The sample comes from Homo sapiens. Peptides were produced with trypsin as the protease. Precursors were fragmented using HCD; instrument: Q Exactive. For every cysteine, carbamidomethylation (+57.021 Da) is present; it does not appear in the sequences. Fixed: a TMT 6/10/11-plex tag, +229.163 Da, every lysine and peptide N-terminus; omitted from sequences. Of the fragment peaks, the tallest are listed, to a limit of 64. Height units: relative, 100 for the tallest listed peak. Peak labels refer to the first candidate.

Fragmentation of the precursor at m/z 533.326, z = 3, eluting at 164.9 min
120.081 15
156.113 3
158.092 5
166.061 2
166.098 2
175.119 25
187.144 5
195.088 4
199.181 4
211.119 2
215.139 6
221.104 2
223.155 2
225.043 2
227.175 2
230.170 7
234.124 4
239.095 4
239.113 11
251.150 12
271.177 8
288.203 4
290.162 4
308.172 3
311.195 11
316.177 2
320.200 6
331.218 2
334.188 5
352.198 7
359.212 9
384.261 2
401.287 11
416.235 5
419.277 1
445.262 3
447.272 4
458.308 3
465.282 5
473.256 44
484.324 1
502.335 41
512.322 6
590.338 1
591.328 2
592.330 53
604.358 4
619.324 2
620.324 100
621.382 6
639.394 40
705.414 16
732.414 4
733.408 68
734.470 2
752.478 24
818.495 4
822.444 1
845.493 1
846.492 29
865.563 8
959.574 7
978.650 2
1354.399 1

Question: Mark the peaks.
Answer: 120.081 is imm(F); 158.092 is y(1)-NH3; 175.119 is y(1); 187.144 is internal TL-CO; 199.181 is internal LL-CO; 211.119 is internal HT-CO; 215.139 is internal TL; 221.104 is internal HT-H2O; 223.155 is internal LH-CO; 227.175 is internal LL; 230.170 is intact tag; 239.113 is internal HT; 251.150 is internal LH; 271.177 is y(2)-NH3; 288.203 is y(2); 311.195 is y(5)-H2O(2+); 320.200 is y(5)(2+); 331.218 is a(1); 334.188 is internal LHT-H2O; 352.198 is internal LHT; 359.212 is b(1); 384.261 is y(3)-NH3; 401.287 is y(3); 416.235 is b(2); 445.262 is a(3); 465.282 is internal LLHT; 473.256 is b(3); 484.324 is y(4)-H2O; 502.335 is y(4); 590.338 is b(9)-H2O(2+); 592.330 is a(4); 620.324 is b(4); 621.382 is y(5)-H2O; 639.394 is y(5); 705.414 is a(5); 733.408 is b(5); 734.470 is y(6)-H2O; 752.478 is y(6); 818.495 is a(6); 846.492 is b(6); 865.563 is y(7); 959.574 is b(7); 978.650 is y(8)

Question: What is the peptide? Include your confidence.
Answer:
#1 EGGFLLLHTLLR [0.99]